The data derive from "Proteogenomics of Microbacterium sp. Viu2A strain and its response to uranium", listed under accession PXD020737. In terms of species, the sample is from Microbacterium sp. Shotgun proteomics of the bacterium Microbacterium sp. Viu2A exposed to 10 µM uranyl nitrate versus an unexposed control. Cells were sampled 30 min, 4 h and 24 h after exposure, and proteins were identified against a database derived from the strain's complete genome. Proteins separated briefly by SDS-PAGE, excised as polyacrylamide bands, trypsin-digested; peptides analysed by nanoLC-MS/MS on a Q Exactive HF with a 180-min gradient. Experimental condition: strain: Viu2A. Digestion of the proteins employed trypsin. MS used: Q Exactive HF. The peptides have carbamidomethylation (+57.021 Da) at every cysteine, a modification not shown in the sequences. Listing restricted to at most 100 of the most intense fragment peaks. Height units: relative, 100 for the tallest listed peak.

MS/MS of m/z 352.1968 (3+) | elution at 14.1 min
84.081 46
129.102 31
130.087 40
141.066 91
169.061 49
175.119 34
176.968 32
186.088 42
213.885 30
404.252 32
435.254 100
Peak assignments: b2-17 (169.06), y1 (175.12), b2 (186.09), y8(2+) (435.25)
Peptide matches:
- ANPGAIAERR (weak)